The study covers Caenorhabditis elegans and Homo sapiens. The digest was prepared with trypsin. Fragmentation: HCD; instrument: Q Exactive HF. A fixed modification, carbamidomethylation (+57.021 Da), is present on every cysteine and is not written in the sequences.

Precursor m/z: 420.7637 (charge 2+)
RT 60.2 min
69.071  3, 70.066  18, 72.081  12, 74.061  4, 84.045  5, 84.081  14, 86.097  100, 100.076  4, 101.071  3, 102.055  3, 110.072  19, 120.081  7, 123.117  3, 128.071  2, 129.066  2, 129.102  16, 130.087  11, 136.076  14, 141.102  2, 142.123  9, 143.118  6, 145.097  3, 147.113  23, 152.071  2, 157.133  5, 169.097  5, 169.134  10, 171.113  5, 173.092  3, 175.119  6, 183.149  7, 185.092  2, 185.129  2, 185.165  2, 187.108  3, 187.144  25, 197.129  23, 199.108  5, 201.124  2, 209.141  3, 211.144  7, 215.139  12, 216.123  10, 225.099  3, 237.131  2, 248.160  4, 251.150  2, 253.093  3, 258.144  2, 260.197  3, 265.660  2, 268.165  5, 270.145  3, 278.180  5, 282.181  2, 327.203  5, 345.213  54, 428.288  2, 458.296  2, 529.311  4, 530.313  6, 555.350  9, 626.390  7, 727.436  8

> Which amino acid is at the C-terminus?
Lysine (K).

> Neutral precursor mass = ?
It comes to 839.513 Da, via (m/z − 1.00728) × 2.

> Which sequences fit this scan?
ITAPIPTK
Confidence in the match: very high, 99%

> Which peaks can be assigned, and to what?
70.066 -> immonium P | 74.061 -> immonium T | 84.081 -> immonium K-NH3 | 86.097 -> immonium L/I | 129.102 -> y1-H2O | 130.087 -> y1-NH3 | 141.102 -> AP-CO internal | 145.097 -> TA-CO internal | 147.113 -> y1 | 169.097 -> AP internal | 171.113 -> PT-CO internal | 173.092 -> TA internal | 183.149 -> PI-CO internal | 187.144 -> a2 | 197.129 -> b2-H2O | 199.108 -> PT internal | 211.144 -> PI internal | 215.139 -> b2 | 248.160 -> y2 | 268.165 -> b3-H2O | 270.145 -> TAP internal | 278.180 -> y5²⁺ | 282.181 -> API internal | 327.203 -> y3-H2O | 345.213 -> y3 | 458.296 -> y4 | 555.350 -> y5 | 626.390 -> y6 | 727.436 -> y7

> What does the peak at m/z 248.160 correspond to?
The peak at m/z 248.160 is assigned to y2, which represents the last 2 residues (TK), charge 1+.

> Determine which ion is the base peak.
The ion at m/z 86.097 is immonium L/I, corresponding to the immonium ion of leucine or isoleucine.

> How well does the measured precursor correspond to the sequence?
Referenced to the computed m/z of 420.7631, the error is +1.4 ppm.

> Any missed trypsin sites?
Count: 0.